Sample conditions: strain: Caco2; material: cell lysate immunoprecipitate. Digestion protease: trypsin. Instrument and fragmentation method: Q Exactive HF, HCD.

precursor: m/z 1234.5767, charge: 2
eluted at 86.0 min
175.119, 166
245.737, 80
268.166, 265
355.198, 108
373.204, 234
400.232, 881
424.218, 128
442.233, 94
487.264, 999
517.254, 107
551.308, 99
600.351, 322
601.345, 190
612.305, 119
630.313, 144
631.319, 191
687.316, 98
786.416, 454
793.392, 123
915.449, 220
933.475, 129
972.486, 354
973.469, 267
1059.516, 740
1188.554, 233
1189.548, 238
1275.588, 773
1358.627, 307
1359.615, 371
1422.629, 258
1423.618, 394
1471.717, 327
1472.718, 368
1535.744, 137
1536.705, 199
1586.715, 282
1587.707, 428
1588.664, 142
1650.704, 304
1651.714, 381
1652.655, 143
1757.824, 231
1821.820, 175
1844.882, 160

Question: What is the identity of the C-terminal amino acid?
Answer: Residue: arginine (R).

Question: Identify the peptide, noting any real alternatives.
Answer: {"ATLSSTSGLDLM[Oxidation]SESGEGEISPQR": "firm, 99%"}

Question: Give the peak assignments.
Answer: 175.119 = y1, 268.166 = b3-H2O, 355.198 = b4-H2O, 373.204 = b4, 400.232 = y3, 442.233 = b5-H2O, 487.264 = y4, 600.351 = y5, 630.313 = b7-H2O, 786.416 = y7, 915.449 = y8, 972.486 = y9, 1059.516 = y10, 1188.554 = y11, 1189.548 = y11 isotope, 1275.588 = y12, 1358.627 = y13-CH4SO, 1422.629 = y13, 1471.717 = y14-CH4SO, 1472.718 = y14-CH4SO isotope, 1650.704 = y15, 1651.714 = y15 isotope

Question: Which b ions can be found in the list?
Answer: b4.

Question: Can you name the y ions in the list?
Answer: y1, y3, y4, y5, y7, y8, y9, y10, y11, y12, y13 and y15.